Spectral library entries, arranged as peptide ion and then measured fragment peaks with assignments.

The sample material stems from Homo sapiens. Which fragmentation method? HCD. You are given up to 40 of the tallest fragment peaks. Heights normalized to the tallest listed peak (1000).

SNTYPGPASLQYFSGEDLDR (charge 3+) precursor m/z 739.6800
```
Mz: 120.08, I: 336, assignment: immonium F
Mz: 136.08, I: 569, assignment: immonium Y
Mz: 175.12, I: 228, assignment: y1+
Mz: 202.08, I: 328, assignment: b2+
Mz: 283.14, I: 62
Mz: 285.12, I: 530, assignment: b3-H2O+
Mz: 303.13, I: 461, assignment: b3+
Mz: 323.17, I: 234, assignment: int(PGPA)
Mz: 372.15, I: 58
Mz: 376.15, I: 49
Mz: 392.19, I: 101
Mz: 403.23, I: 251, assignment: y3+
Mz: 410.20, I: 113, assignment: int(PGPAS)
Mz: 420.19, I: 65
Mz: 438.20, I: 107
Mz: 448.18, I: 335, assignment: b4-H2O+
Mz: 505.28, I: 47
Mz: 515.29, I: 64
Mz: 518.26, I: 177, assignment: y4+
Mz: 526.32, I: 172
Mz: 597.40, I: 48
Mz: 625.39, I: 97
Mz: 647.30, I: 103
Mz: 651.35, I: 311
Mz: 704.32, I: 707, assignment: y6+
Mz: 791.35, I: 1000, assignment: y7+
Mz: 799.38, I: 158, assignment: y14++
Mz: 814.41, I: 147
Mz: 858.38, I: 47
Mz: 867.41, I: 126, assignment: y16-H2O++
Mz: 876.41, I: 796, assignment: y16++
Mz: 938.42, I: 716, assignment: y8+
Mz: 958.45, I: 50
Mz: 1083.49, I: 53
Mz: 1098.52, I: 57, assignment: b11-H2O+
Mz: 1101.48, I: 569, assignment: y9+
Mz: 1116.54, I: 149, assignment: b11+
Mz: 1212.52, I: 114, assignment: y10-NH3+
Mz: 1229.54, I: 225, assignment: y10+
Mz: 1343.61, I: 47
```
Estimated confidence: 0.99

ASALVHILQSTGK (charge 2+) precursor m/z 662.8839
```
Mz: 110.07, I: 47, assignment: immonium H
Mz: 129.10, I: 290, assignment: y1-H2O+
Mz: 147.11, I: 63, assignment: y1+
Mz: 159.09, I: 37
Mz: 167.08, I: 47
Mz: 186.12, I: 64, assignment: y2-H2O+
Mz: 198.40, I: 39
Mz: 204.13, I: 229, assignment: y2+
Mz: 212.10, I: 532, assignment: b3-H2O+
Mz: 230.11, I: 248, assignment: b3+
Mz: 230.15, I: 42
Mz: 251.15, I: 40, assignment: int(HI)
Mz: 284.16, I: 41
Mz: 305.18, I: 76, assignment: y3+
Mz: 315.20, I: 372, assignment: a4+
Mz: 343.20, I: 453, assignment: b4+
Mz: 353.22, I: 37
Mz: 371.23, I: 36, assignment: int(SALV)
Mz: 381.86, I: 37
Mz: 392.22, I: 277, assignment: y4+
Mz: 397.25, I: 72
Mz: 414.27, I: 82, assignment: a5+
Mz: 424.26, I: 48, assignment: b5-H2O+
Mz: 442.27, I: 276, assignment: b5+
Mz: 503.24, I: 72, assignment: y5-NH3+
Mz: 520.28, I: 175, assignment: y5+
Mz: 551.33, I: 52, assignment: a6+
Mz: 579.33, I: 376, assignment: b6+
Mz: 584.37, I: 42
Mz: 633.36, I: 537, assignment: y6+
Mz: 674.41, I: 50
Mz: 692.41, I: 327, assignment: b7+
Mz: 746.44, I: 475, assignment: y7+
Mz: 805.49, I: 63, assignment: b8+
Mz: 883.50, I: 1000, assignment: y8+
Mz: 885.50, I: 66
Mz: 933.55, I: 56, assignment: b9+
Mz: 960.47, I: 44
Mz: 982.57, I: 300, assignment: y9+
Mz: 1258.64, I: 52
```
Estimated confidence: 0.99

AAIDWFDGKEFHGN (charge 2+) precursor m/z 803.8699
```
Mz: 110.07, I: 273, assignment: immonium H
Mz: 115.09, I: 104, assignment: a2+
Mz: 143.08, I: 353, assignment: b2+
Mz: 159.09, I: 328, assignment: immonium W
Mz: 229.12, I: 221, assignment: int(ID)
Mz: 256.16, I: 244, assignment: b3+
Mz: 274.12, I: 114, assignment: int(DW-CO)
Mz: 302.11, I: 242, assignment: int(DW)
Mz: 327.14, I: 453, assignment: y3+
Mz: 371.19, I: 558, assignment: b4+
Mz: 373.15, I: 74
Mz: 444.19, I: 249
Mz: 474.21, I: 189, assignment: y4+
Mz: 512.25, I: 81
Mz: 529.27, I: 393, assignment: a5+
Mz: 557.27, I: 303, assignment: b5+
Mz: 591.25, I: 80
Mz: 603.25, I: 226, assignment: y5+
Mz: 610.26, I: 89, assignment: y10-NH3++
Mz: 618.78, I: 454, assignment: y10++
Mz: 676.29, I: 410, assignment: y11++
Mz: 732.83, I: 236, assignment: y12++
Mz: 760.34, I: 67
Mz: 771.34, I: 92, assignment: y7-NH3+
Mz: 788.37, I: 649, assignment: y7+
Mz: 794.86, I: 223, assignment: parent-H2O++
Mz: 861.39, I: 106
Mz: 886.37, I: 205, assignment: y8-NH3+
Mz: 903.39, I: 768, assignment: y8+
Mz: 1004.50, I: 72
Mz: 1033.43, I: 218, assignment: y9-NH3+
Mz: 1050.47, I: 1000, assignment: y9+
Mz: 1133.52, I: 99, assignment: b10+
Mz: 1236.55, I: 390, assignment: y10+
Mz: 1237.53, I: 298
Mz: 1280.60, I: 93, assignment: b11+
Mz: 1281.63, I: 104
Mz: 1334.54, I: 98, assignment: y11-NH3+
Mz: 1335.52, I: 87
Mz: 1351.57, I: 538, assignment: y11+
```
Estimated confidence: 0.99

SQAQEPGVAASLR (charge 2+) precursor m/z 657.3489
```
Mz: 129.10, I: 48
Mz: 164.04, I: 16
Mz: 175.12, I: 71, assignment: y1+
Mz: 181.06, I: 93
Mz: 183.08, I: 48
Mz: 198.09, I: 19, assignment: b2-H2O+
Mz: 199.07, I: 55, assignment: b2-NH3+
Mz: 200.10, I: 80, assignment: int(QA)
Mz: 216.10, I: 306, assignment: b2+
Mz: 229.12, I: 17
Mz: 241.08, I: 19
Mz: 243.14, I: 19
Mz: 244.13, I: 23
Mz: 252.10, I: 16
Mz: 258.11, I: 58, assignment: int(QE)
Mz: 272.13, I: 86
Mz: 287.14, I: 97, assignment: b3+
Mz: 311.14, I: 19, assignment: int(AQE-H2O)
Mz: 312.12, I: 18
Mz: 325.19, I: 21, assignment: int(PGVA)
Mz: 327.13, I: 25
Mz: 329.15, I: 53, assignment: int(AQE)
Mz: 342.20, I: 21
Mz: 375.23, I: 36, assignment: y3+
Mz: 398.17, I: 20, assignment: b4-NH3+
Mz: 407.27, I: 61
Mz: 446.28, I: 42, assignment: y4+
Mz: 458.24, I: 20
Mz: 517.31, I: 103, assignment: y5+
Mz: 591.32, I: 18
Mz: 673.40, I: 16, assignment: y7+
Mz: 727.38, I: 21
Mz: 770.46, I: 1000, assignment: y8+
Mz: 798.42, I: 51
Mz: 899.50, I: 133, assignment: y9+
Mz: 927.46, I: 20
Mz: 1010.54, I: 50, assignment: y10-NH3+
Mz: 1027.56, I: 77, assignment: y10+
Mz: 1040.55, I: 45
Mz: 1098.60, I: 160, assignment: y11+
```
Estimated confidence: 0.99

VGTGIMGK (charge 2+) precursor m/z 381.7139
```
Mz: 110.07, I: 55
Mz: 119.46, I: 41
Mz: 120.08, I: 452
Mz: 129.10, I: 448, assignment: a2+
Mz: 130.09, I: 55, assignment: y1-NH3+
Mz: 136.08, I: 56
Mz: 147.11, I: 107, assignment: y1+
Mz: 149.79, I: 50
Mz: 157.10, I: 118, assignment: b2+
Mz: 161.10, I: 49
Mz: 171.15, I: 95
Mz: 172.08, I: 51
Mz: 175.12, I: 81
Mz: 186.13, I: 104, assignment: y2-H2O+
Mz: 204.14, I: 307, assignment: y2+
Mz: 243.28, I: 61
Mz: 300.26, I: 74
Mz: 301.96, I: 69
Mz: 305.99, I: 310
Mz: 323.18, I: 385, assignment: y7-H2O++
Mz: 335.18, I: 393, assignment: y3+
Mz: 348.22, I: 77
Mz: 363.87, I: 99
Mz: 365.25, I: 98
Mz: 372.71, I: 139, assignment: parent-H2O++
Mz: 432.23, I: 92
Mz: 448.26, I: 115, assignment: y4+
Mz: 460.23, I: 69
Mz: 505.29, I: 313, assignment: y5+
Mz: 556.22, I: 81
Mz: 593.44, I: 84
Mz: 596.73, I: 82
Mz: 606.33, I: 301, assignment: y6+
Mz: 615.28, I: 296
Mz: 645.34, I: 513, assignment: y7-H2O+
Mz: 663.35, I: 1000, assignment: y7+
```
Estimated confidence: 0.99

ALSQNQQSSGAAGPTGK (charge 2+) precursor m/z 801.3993
```
Mz: 129.10, I: 110, assignment: y1-H2O+
Mz: 147.11, I: 70, assignment: y1+
Mz: 157.13, I: 405, assignment: a2+
Mz: 185.13, I: 448, assignment: b2+
Mz: 204.13, I: 313, assignment: y2+
Mz: 216.10, I: 393, assignment: int(SQ)
Mz: 226.08, I: 60
Mz: 243.11, I: 170, assignment: int(QN)
Mz: 251.15, I: 133
Mz: 301.13, I: 55
Mz: 330.14, I: 148, assignment: int(SQN)
Mz: 354.14, I: 61
Mz: 371.17, I: 58, assignment: int(QNQ)
Mz: 382.21, I: 69, assignment: b4-H2O+
Mz: 402.23, I: 379, assignment: y4+
Mz: 459.26, I: 804, assignment: y5+
Mz: 530.29, I: 485, assignment: y6+
Mz: 601.33, I: 147, assignment: y7+
Mz: 625.30, I: 154, assignment: b6-NH3+
Mz: 642.33, I: 60, assignment: b6+
Mz: 657.32, I: 56
Mz: 658.35, I: 343, assignment: y8+
Mz: 700.83, I: 71
Mz: 727.38, I: 56, assignment: y9-H2O+
Mz: 743.40, I: 73
Mz: 745.38, I: 452, assignment: y9+
Mz: 751.91, I: 365
Mz: 752.41, I: 999
Mz: 792.39, I: 55, assignment: parent-H2O++
Mz: 832.42, I: 1000, assignment: y10+
Mz: 942.47, I: 122, assignment: y11-H2O+
Mz: 943.45, I: 281, assignment: y11-NH3+
Mz: 960.47, I: 680, assignment: y11+
Mz: 1071.50, I: 242, assignment: y12-NH3+
Mz: 1088.53, I: 238, assignment: y12+
Mz: 1089.55, I: 58
Mz: 1185.56, I: 134
Mz: 1202.58, I: 640, assignment: y13+
Mz: 1203.61, I: 61
Mz: 1417.68, I: 133, assignment: y15+
```
Estimated confidence: 0.99